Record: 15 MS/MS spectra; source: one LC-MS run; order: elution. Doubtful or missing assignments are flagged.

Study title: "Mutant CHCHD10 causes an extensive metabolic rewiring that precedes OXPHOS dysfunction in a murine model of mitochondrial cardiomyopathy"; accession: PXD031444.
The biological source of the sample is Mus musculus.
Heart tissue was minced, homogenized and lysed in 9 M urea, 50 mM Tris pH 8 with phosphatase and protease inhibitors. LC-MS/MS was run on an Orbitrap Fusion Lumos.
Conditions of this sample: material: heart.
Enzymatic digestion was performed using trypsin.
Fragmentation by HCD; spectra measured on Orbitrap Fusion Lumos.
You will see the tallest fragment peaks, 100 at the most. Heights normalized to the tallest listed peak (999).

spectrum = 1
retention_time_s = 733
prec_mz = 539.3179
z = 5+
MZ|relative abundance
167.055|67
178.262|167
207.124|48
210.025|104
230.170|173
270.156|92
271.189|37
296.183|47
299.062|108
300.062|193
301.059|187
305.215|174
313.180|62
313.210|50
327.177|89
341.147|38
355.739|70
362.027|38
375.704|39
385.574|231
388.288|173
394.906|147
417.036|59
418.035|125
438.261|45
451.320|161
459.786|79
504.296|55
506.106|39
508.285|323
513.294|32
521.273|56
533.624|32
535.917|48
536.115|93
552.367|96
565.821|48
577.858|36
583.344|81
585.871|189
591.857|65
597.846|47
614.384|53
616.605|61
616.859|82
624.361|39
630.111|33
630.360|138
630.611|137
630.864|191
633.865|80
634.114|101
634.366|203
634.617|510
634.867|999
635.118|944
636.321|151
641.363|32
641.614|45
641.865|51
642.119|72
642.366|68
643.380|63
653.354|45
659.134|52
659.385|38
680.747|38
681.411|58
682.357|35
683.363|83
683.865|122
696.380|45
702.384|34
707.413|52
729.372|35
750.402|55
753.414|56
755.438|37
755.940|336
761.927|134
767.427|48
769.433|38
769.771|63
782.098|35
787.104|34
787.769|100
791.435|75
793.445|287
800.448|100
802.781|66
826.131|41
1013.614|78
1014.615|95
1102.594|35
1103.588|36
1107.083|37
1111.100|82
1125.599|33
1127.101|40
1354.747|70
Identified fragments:
451.320  y1 +K(+304.21)
552.367  y2 +T
681.411  y3 +E
585.871  y5^2 +GK(+304.21)
643.380  y6^2 +D
707.413  y7^2 +Q
755.940  y8^2 +P
504.296  y8^3
680.747  y10^3 +PK(+304.21)
313.210  b2 +RR
270.156  b4^2 +PE
653.354  b5 +N
327.177  b5^2
750.402  b6 +P
375.704  b6^2
591.857  b7^2 +K(+304.21)
394.906  b7^3
761.927  b10^2 +PQD
508.285  b10^3
634.867  y6-NH3^2
296.183  b2-NH3
636.321  b5-NH3
583.344  b7-NH3^2
753.414  b10-NH3^2
535.917  precursor-NH3^5
341.147  internal PEN
305.215  intact tag
536.115  precursor-NH3^5+i
What it could be: {"RRPENPK(+304.21)PQDGK(+304.21)ETK(+304.21)": "99%"}
Elemental formula: C98[13C]21H201N29[15N]6O34; Bond coverage: 11 of 14

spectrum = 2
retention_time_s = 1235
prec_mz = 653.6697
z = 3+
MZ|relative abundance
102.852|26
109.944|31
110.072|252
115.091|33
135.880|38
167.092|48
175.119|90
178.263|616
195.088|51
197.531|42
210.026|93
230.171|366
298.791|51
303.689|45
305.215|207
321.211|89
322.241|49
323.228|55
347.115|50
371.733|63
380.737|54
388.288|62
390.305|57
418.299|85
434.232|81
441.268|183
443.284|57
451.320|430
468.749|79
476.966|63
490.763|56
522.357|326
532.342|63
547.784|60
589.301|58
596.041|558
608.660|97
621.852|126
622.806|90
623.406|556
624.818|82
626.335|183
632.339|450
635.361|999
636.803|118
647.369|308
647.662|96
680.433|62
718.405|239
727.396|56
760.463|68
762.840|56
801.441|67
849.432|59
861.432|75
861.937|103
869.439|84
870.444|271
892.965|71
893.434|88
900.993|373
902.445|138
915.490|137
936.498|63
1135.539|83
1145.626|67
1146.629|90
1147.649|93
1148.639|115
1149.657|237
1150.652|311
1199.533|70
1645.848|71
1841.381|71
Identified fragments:
451.320  y1 +K(+304.21)
522.357  y2 +A
623.406  y3 +T
760.463  y4 +H
380.737  y4^2
490.763  y6^2 +M(+31.99)G
547.784  y7^2 +N
418.299  b1 +(+304.21)-I
532.342  b2 +N
647.369  b3 +D
718.405  b4 +A
1199.533  b8
303.689  y3-NH3^2
371.733  y4-H2O^2
762.840  y11-NH3^2
801.441  b5-CH4SO
915.490  b6-CH4SO
1135.539  b8-CH4SO
390.305  a1
632.339  precursor-CH4SO^3
647.662  precursor-H2O^3
110.072  imm. H
305.215  intact tag
What it could be: {"(+304.21)-INDAM(+15.99)NM(+31.99)GHTAK(+304.21)": "90%"}
Elemental formula: C68[13C]14H137N19[15N]4O27S2; Bond coverage: 10 of 11

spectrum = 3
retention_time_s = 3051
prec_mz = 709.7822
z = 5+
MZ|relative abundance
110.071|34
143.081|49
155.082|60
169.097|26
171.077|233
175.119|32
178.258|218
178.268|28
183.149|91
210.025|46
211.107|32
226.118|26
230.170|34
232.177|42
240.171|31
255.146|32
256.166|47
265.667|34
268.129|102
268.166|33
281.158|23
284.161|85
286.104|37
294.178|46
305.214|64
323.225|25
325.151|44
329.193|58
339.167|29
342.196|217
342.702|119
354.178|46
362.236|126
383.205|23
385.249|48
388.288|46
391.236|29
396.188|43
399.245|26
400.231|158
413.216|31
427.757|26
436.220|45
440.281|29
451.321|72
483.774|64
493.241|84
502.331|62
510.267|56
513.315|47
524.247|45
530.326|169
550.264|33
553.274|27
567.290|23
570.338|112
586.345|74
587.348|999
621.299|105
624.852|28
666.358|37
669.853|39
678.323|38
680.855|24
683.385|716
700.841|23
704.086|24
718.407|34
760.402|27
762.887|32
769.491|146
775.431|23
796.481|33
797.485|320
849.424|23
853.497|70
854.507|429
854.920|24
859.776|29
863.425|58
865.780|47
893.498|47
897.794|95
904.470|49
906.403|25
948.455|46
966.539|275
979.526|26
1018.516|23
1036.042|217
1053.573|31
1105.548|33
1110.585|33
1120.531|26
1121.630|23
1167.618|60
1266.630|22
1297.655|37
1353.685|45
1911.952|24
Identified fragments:
175.119  y1 +R
329.193  y3 +GP
400.231  y4 +A
513.315  y5 +I
570.338  y6 +G
683.385  y7 +P(+15.99)
342.196  y7^2
853.497  y9 +GL
966.539  y10 +P(+15.99)
483.774  y10^2
1053.573  y11 +S
1110.585  y12 +G
1167.618  y13 +G
1353.685  y15 +GE
893.498  y16^2 +K(+304.21)
979.526  y18^2 +GD
1036.042  y19^2 +P(+15.99)
1297.655  y25^2
897.794  y26^3 +P
362.236  b1 +(+304.21)-G
530.326  b3 +PA
587.348  b4 +G
797.485  b6 +PI
854.507  b7 +G
1121.630  b10 +PP(+15.99)G
255.146  y2-NH3
383.205  y4-NH3
666.358  y7-NH3
502.331  a3
769.491  a6
143.081  internal P(+15.99)G-CO
155.082  internal GP
169.097  internal PA
171.077  internal P(+15.99)G
211.107  internal PP(+15.99)
226.118  internal PAG
268.129  internal GPP(+15.99)
268.166  internal GPI
284.161  internal P(+15.99)GL
286.104  internal P(+15.99)GD
325.151  internal GPP(+15.99)G
339.167  internal P(+15.99)GPA
354.178  internal PAGQ
396.188  internal P(+15.99)GPAG
436.220  internal PP(+15.99)GPA
493.241  internal PP(+15.99)GPAG
524.247  internal P(+15.99)GPAGQ
718.407  internal P(+15.99)GDK(+304.21)
775.431  internal P(+15.99)GDK(+304.21)G
904.470  internal P(+15.99)GDK(+304.21)GE
305.214  intact tag
What it could be: {"(+304.21)-GPAGPIGPP(+15.99)GPAGQP(+15.99)GDK(+304.21)GEGGSP(+15.99)GLP(+15.99)GIAGPR": "70%", "none of these": "30%"}

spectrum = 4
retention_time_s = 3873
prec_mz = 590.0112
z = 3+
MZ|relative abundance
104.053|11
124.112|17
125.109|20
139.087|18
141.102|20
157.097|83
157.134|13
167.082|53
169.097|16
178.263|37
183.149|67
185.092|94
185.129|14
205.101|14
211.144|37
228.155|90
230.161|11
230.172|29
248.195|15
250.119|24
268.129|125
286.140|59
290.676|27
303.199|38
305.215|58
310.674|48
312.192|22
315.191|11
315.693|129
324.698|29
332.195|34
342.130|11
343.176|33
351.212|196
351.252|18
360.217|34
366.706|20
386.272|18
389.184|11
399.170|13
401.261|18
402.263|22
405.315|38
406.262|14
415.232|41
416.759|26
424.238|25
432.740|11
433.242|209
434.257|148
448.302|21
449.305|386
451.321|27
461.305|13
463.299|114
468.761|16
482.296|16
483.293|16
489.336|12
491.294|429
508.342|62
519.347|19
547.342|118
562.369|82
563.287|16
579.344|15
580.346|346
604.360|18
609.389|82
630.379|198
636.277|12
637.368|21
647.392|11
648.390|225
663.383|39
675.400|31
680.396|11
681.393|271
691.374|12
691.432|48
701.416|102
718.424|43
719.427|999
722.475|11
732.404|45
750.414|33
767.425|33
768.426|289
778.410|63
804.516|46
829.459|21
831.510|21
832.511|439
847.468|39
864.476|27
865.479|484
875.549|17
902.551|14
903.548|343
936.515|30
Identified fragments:
451.321  y1 +K(+304.21)
681.393  y3 +T(-18.01)M(+15.99)
768.426  y4 +S
865.479  y5 +P
433.242  y5^2
936.515  y6 +A
468.761  y6^2
434.257  b1 +(+304.21)-E
547.342  b2 +I
648.390  b3 +T
719.427  b4 +A
832.511  b5 +L
903.548  b6 +A
580.346  y2-H2O
663.383  y3-H2O
332.195  y3-H2O^2
750.414  y4-H2O
847.468  y5-H2O
424.238  y5-H2O^2
630.379  b3-H2O
701.416  b4-H2O
406.262  a1
519.347  a2
691.432  a4
804.516  a5
875.549  a6
141.102  internal AP-CO
157.097  internal PS-CO
157.134  internal AL-CO
167.082  internal PS-H2O
169.097  internal AP
185.092  internal PS
185.129  internal AL
250.119  internal PST(-18.01)-H2O
268.129  internal PST(-18.01)
104.053  imm. M
305.215  intact tag
What it could be: {"(+304.21)-EITALAPST(-18.01)M(+15.99)K(+304.21)": "90%"}
Elemental formula: C66[13C]14H136N14[15N]4O23S; Bond coverage: 9 of 10

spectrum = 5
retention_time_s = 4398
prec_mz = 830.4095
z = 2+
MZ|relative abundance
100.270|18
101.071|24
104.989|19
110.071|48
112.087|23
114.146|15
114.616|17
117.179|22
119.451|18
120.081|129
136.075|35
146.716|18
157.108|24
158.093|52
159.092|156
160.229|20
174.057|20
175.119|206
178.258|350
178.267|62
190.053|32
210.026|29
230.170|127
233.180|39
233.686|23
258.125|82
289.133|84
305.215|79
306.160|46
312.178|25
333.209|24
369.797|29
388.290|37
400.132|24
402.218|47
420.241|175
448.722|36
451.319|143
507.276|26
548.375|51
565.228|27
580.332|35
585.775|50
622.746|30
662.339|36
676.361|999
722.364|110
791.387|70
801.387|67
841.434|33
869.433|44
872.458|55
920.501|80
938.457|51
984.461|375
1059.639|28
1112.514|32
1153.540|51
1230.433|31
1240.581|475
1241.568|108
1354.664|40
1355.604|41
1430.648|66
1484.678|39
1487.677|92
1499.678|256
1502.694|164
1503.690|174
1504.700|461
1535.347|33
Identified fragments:
175.119  y1 +R
306.160  y2 +M
676.361  y5 +WAL
791.387  y6 +D
938.457  y7 +F
1153.540  y9 +SQ
1240.581  y10 +S
420.241  b1 +(+304.21)-N(+0.98)
507.276  b2 +S
722.364  b4 +SQ
869.433  b5 +F
984.461  b6 +D
1241.568  b8 +WA
1354.664  b9 +L
157.108  y1-H2O
158.093  y1-NH3
289.133  y2-NH3
402.218  y3-NH3
841.434  a5
258.125  internal WA
101.071  imm. Q
112.087  imm. R-NH3
120.081  imm. F
159.092  imm. W
305.215  intact tag
What it could be: {"(+304.21)-N(+0.98)SSQFDWALMR": "99%"}
Elemental formula: C67[13C]7H111N17[15N]2O22S; Bond coverage: 8 of 10

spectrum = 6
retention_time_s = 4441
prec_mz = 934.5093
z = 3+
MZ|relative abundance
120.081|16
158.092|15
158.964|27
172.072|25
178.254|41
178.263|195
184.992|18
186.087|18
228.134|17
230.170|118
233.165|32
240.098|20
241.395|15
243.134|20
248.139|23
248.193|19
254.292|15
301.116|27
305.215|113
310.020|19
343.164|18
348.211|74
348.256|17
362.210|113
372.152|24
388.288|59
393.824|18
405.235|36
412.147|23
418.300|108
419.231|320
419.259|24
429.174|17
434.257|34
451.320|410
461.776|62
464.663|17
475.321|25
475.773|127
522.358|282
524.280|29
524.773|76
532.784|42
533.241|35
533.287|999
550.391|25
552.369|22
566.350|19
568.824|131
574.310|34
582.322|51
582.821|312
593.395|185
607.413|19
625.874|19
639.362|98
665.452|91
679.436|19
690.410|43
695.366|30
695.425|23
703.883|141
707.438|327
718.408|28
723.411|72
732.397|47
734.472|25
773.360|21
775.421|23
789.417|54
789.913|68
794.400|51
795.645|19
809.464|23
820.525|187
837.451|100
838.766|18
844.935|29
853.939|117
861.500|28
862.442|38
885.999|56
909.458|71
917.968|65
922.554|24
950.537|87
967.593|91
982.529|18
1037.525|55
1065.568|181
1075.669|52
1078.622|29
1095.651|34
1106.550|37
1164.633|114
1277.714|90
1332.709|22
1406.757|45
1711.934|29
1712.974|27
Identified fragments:
451.320  y1 +K(+304.21)
522.358  y2 +A
593.395  y3 +A
707.438  y4 +N
820.525  y5 +I
967.593  y6 +F
1095.651  y7 +Q
418.300  b1 +(+304.21)-L
475.321  b2 +G
723.411  b4 +E(-18.01)H
362.210  b4^2
837.451  b5 +N
419.231  b5^2
950.537  b6 +I
475.773  b6^2
1065.568  b7 +D
533.287  b7^2
1164.633  b8 +V
582.821  b8^2
1277.714  b9 +L
639.362  b9^2
1406.757  b10 +E
703.883  b10^2
732.397  b11^2 +G
789.417  b12^2 +N
853.939  b13^2 +E
917.968  b14^2 +Q
690.410  y4-NH3
1078.622  y7-NH3
524.280  b7-H2O^2
524.773  b7-NH3^2
574.310  b8-NH3^2
695.366  b10-NH3^2
844.935  b13-H2O^2
909.458  b14-NH3^2
809.464  a5
158.092  internal NA-CO
172.072  internal GN
186.087  internal NA
228.134  internal NI
243.134  internal LE
301.116  internal EGN
343.164  internal NID
372.152  internal NEQ
429.174  internal GNEQ
120.081  imm. F
305.215  intact tag
789.913  b12^2+i
What it could be: {"(+304.21)-LGE(-18.01)HNIDVLEGNEQFINAAK(+304.21)": "90%"}
Elemental formula: C112[13C]14H199N29[15N]4O38; Bond coverage: 18 of 19

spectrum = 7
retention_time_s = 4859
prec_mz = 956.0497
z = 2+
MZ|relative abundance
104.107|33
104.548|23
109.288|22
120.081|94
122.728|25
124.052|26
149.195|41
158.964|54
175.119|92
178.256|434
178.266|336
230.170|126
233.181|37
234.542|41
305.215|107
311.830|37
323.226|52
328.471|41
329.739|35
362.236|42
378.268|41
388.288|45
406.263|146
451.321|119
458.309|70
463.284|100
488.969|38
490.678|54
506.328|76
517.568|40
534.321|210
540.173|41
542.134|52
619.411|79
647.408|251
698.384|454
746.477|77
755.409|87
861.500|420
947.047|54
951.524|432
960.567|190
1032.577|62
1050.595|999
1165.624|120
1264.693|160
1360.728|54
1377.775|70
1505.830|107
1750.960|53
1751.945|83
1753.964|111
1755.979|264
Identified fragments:
175.119  y1 +R
458.309  y4 +LLG
698.384  y6 +E(-18.01)E
755.409  y7 +G
951.524  y9 +PV
1050.595  y10 +V
1165.624  y11 +D
1264.693  y12 +V
1377.775  y13 +I
1505.830  y15 +GA
406.263  b1 +(+304.21)-T
463.284  b2 +G
534.321  b3 +A
647.408  b4 +I
746.477  b5 +V
861.500  b6 +D
960.567  b7 +V
1032.577  y10-H2O
378.268  a1
506.328  a3
619.411  a4
947.047  precursor-H2O^2
305.215  intact tag
What it could be: {"(+304.21)-TGAIVDVPVGE(-18.01)ELLGR": "45%", "(+304.21)-TGAIVDVPVGEE(-18.01)LLGR": "45%"}
The fragments leave the site open.

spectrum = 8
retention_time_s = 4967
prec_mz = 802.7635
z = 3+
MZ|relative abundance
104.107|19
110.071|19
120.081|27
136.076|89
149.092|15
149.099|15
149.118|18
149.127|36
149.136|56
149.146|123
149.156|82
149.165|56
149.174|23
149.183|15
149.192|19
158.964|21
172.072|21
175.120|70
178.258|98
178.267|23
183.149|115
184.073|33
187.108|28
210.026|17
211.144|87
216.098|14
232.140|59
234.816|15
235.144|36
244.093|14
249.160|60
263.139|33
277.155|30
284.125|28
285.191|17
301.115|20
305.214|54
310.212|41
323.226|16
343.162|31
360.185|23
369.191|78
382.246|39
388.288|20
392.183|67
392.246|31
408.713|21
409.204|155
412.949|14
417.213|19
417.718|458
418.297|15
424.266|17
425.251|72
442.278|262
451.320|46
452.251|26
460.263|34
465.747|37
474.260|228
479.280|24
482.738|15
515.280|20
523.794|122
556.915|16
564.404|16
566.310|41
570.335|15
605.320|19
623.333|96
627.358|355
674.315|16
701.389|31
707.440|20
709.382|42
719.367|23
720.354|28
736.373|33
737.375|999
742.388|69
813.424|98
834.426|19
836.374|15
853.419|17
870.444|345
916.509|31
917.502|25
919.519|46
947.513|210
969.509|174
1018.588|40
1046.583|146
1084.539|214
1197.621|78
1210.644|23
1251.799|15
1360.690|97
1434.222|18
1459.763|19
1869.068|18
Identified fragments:
175.120  y1 +R
232.140  y2 +G
442.278  y4 +PL
570.335  y5 +Q
627.358  y6 +G
742.388  y7 +D
813.424  y8 +A
870.444  y9 +G
969.509  y10 +V
1084.539  y11 +D
1197.621  y12 +L
1360.690  y13 +Y
1459.763  y14 +V
392.246  b1 +(+304.21)-S
479.280  b2 +S
566.310  b3 +S
623.333  b4 +G
737.375  b5 +N
834.426  b6 +P
947.513  b7 +L
1046.583  b8 +V
424.266  y4-H2O
425.251  y4-NH3
277.155  y5-NH3^2
853.419  y9-NH3
605.320  b4-H2O
719.367  b5-H2O
720.354  b5-NH3
709.382  a5
919.519  a7
1018.588  a8
172.072  internal GN
183.149  internal PL-CO
211.144  internal PL
235.144  internal VY-CO
244.093  internal GAD
263.139  internal VY
301.115  internal DGQ
310.212  internal PLV
343.162  internal DVGA
392.183  internal YLD
701.389  internal PLVYLD
136.076  imm. Y
305.214  intact tag
What it could be: {"(+304.21)-SSSGNPLVYLDVGADGQPLGR": "90%"}
Elemental formula: C98[13C]7H169N27[15N]2O35; Bond coverage: 19 of 20; Termini: one end was not made by the enzyme

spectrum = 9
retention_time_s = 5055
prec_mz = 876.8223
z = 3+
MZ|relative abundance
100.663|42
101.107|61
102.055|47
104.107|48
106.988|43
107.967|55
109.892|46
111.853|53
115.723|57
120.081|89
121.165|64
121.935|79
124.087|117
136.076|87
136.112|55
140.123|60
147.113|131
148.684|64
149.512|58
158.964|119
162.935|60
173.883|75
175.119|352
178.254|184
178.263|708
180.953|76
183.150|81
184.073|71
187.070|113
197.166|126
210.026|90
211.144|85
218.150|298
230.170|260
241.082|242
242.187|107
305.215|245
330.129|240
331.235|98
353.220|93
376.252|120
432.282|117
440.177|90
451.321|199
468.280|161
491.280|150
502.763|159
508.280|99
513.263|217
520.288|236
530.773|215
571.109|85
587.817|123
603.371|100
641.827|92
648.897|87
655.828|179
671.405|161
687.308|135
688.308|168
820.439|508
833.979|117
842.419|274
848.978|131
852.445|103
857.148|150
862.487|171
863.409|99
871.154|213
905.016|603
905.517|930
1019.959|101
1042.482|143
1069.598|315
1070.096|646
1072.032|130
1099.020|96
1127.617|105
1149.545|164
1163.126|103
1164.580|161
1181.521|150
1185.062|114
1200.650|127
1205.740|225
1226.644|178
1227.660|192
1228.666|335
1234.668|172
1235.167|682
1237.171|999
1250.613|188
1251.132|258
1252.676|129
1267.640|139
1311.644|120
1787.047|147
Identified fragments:
175.119  y1 +R
520.288  y4 +PFT
1205.740  y8
603.371  y8^2
905.016  y13^2
1069.598  y16^2 +TLD
376.252  b1 +(+304.21)-A
491.280  b2 +D
820.439  b5 +TLD
871.154  precursor-NH3^3
102.055  imm. E
120.081  imm. F
305.215  intact tag
905.517  y13^2+i
1070.096  y16^2+i
What it could be: {"(+304.21)-ADTLDLPEELPGVK(+304.21)PFTR plus a sodium ion in place of a proton (+21.982 Da), site not determined": "40%", "none of these": "60%"}

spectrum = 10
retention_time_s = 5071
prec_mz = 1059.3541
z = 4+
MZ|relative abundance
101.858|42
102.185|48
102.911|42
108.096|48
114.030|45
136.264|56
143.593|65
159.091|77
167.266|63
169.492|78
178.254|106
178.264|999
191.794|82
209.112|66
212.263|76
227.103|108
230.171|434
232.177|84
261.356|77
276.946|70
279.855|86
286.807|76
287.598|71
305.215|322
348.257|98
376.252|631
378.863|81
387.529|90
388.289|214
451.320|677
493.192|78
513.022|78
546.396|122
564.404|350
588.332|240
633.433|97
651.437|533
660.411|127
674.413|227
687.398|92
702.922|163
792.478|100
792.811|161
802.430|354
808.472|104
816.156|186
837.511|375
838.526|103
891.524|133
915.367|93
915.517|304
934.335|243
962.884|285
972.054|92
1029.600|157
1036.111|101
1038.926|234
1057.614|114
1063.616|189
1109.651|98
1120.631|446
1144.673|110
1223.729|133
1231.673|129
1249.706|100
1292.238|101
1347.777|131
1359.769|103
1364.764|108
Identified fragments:
451.320  y1 +K(+304.21)
564.404  y2 +L
651.437  y3 +S
837.511  y4 +W
1063.616  y6 +PE
1120.631  y7 +G
1347.777  y9 +VQ
1144.673  y23^3
376.252  b1 +(+304.21)-A
588.332  b3 +PD
687.398  b4 +V
802.430  b5 +D
915.517  b6 +I
674.413  b7^2 +K(+304.21)
702.922  b8^2 +G
808.472  b10^2 +PN
972.054  b13^2 +VDI
792.478  b14^3 +K(+304.21)
1223.729  b15^2 +A
816.156  b15^3
891.524  b17^3 +PE
962.884  b19^3 +VD
1057.614  b22^3 +VQG
546.396  y2-H2O
633.433  y3-H2O
1231.673  y8-NH3
348.257  a1
227.103  internal PE
159.091  imm. W
305.215  intact tag
792.811  b14^3+i
What it could be: {"(+304.21)-APDVDIK(+304.21)GPNVDIK(+304.21)APEVDVQGPEWSLK(+304.21) with an M+1 precursor": "95%"}
Elemental formula: C167[13C]28H314N38[15N]8O56; Bond coverage: 19 of 27

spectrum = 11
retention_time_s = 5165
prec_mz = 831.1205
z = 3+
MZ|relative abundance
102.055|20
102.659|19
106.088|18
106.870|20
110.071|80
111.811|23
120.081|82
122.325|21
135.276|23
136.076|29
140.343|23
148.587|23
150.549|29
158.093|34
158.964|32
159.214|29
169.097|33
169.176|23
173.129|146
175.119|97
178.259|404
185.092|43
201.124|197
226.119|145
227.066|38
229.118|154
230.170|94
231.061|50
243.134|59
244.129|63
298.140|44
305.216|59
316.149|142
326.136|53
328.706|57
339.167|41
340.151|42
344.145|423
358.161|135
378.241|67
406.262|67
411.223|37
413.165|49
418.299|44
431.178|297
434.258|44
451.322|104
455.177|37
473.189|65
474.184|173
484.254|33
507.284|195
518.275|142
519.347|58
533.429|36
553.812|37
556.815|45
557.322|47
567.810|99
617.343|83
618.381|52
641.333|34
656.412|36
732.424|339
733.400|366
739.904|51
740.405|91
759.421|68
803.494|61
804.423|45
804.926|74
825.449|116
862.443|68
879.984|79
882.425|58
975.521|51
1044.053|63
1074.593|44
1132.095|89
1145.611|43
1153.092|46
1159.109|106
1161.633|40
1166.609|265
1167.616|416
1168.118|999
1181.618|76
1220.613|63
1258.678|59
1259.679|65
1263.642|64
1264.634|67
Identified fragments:
175.119  y1 +R
733.400  y7
862.443  y8 +E
975.521  y9 +I
1074.593  y10 +V
1161.633  y11 +S
1258.678  y12 +P
804.423  y15^2 +E(+21.98)VV
406.262  b1 +(+304.21)-T
519.347  b2 +L
656.412  b3 +H
328.706  b3^2
378.241  b4^2 +V
518.275  b6^2 +EE(+21.98)
567.810  b7^2 +V
617.343  b8^2 +V
879.984  b13^2
158.093  y1-NH3
825.449  precursor-NH3^3
102.055  imm. E
110.071  imm. H
120.081  imm. F
305.216  intact tag
804.926  y15^2+i
1259.679  y12+i
What it could be: {"(+304.21)-TLHVEEVVPSVIEPSFGLGR with a sodium ion in place of a proton (+21.982 Da); the site is not settled": "90%"}

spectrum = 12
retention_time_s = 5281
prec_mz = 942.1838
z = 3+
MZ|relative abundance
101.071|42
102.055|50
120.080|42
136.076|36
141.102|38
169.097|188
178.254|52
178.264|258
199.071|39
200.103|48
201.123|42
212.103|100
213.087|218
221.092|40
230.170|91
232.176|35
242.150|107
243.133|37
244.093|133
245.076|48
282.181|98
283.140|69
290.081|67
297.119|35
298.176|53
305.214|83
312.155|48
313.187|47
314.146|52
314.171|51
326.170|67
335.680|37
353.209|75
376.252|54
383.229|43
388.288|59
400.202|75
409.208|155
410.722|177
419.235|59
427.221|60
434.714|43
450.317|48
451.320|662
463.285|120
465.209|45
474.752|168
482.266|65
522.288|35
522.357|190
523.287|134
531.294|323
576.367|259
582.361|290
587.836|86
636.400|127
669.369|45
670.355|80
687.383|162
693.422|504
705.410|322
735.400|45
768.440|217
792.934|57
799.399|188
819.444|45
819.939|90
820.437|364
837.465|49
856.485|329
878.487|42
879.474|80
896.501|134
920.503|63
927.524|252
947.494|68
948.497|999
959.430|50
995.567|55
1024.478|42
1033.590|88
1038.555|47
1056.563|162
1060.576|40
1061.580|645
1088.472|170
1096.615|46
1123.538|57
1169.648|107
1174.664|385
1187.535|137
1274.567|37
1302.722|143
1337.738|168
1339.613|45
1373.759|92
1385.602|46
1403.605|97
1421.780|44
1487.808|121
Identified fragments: no assignments
What it could be: not identified

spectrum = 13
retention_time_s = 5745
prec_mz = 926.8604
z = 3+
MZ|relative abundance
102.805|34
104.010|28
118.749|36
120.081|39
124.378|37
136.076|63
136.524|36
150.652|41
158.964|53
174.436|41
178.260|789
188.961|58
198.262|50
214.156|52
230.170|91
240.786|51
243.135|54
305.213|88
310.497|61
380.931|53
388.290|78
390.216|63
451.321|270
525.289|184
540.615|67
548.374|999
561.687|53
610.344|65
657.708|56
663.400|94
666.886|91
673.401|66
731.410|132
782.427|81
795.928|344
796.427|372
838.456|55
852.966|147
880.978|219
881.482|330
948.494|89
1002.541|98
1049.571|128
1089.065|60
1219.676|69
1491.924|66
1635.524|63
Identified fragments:
451.321  y1 +K(+304.21)
548.374  y2 +P
663.400  y3 +D
1049.571  b6
525.289  b6^2
1219.676  b8 +LG
610.344  b8^2
666.886  b9^2 +L
731.410  b10^2 +E
795.928  b11^2 +E
880.978  b13^2 +LG
243.135  internal LE
120.081  imm. F
305.213  intact tag
796.427  b11^2+i
881.482  b13^2+i
What it could be: {"(+304.21)-RPFTQN(+0.98)LGLEELGIELDPK(+304.21)": "85%", "(+304.21)-RPFTQ(+0.98)NLGLEELGIELDPK(+304.21)": "15%"}
The fragments leave the site open.
Elemental formula: C113[13C]14H206N26[15N]4O38; Bond coverage: 9 of 18

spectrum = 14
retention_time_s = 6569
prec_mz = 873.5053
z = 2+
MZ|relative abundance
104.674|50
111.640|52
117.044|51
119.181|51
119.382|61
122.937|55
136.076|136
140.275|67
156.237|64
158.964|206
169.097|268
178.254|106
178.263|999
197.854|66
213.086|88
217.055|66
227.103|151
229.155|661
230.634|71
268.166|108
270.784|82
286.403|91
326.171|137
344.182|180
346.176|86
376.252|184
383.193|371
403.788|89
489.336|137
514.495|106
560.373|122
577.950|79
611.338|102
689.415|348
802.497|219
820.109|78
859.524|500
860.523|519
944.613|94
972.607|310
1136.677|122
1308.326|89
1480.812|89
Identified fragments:
229.155  y2 +PL
344.182  y3 +D
611.338  y6 +PAV
376.252  b1 +(+304.21)-A
489.336  b2 +I
560.373  b3 +A
689.415  b4 +E
802.497  b5 +L
859.524  b6 +G
972.607  b7 +I
326.171  y3-H2O
944.613  a7
169.097  internal PA
213.086  internal DP
268.166  internal PAV
383.193  internal PAVD
136.076  imm. Y
860.523  b6+i
What it could be: {"(+304.21)-AIAELGIYPAVDPL": "99%"}
Elemental formula: C76[13C]7H133N15[15N]2O23; Bond coverage: 10 of 13; Termini: one end was not made by the enzyme

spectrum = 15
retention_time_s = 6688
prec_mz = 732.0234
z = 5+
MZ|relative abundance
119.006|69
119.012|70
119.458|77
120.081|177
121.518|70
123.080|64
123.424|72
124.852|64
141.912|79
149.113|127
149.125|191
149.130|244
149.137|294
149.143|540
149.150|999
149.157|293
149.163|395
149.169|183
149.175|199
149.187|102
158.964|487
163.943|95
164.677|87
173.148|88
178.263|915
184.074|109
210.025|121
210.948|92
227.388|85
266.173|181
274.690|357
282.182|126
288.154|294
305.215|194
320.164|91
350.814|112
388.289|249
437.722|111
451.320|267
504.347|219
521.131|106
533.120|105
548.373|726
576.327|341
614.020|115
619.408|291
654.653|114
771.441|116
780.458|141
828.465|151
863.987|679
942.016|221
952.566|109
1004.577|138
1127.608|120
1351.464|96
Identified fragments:
451.320  y1 +K(+304.21)
548.373  y2 +P
274.690  y2^2
619.408  y3 +A
504.347  b2 +K(+304.21)A
780.458  b4 +FE
771.441  b8^2
828.465  b9^2 +N
863.987  b10^2 +A
576.327  b10^3
1004.577  b13^2 +PAI
282.182  internal PAI
120.081  imm. F
305.215  intact tag
What it could be: {"K(+304.21)AFEEAEK(+304.21)NAPAIIFIDELDAIAPK(+304.21)": "50%", "(+304.21)-KAFEEAEK(+304.21)NAPAIIFIDELDAIAPK(+304.21)": "40%"}
The fragments leave the site open.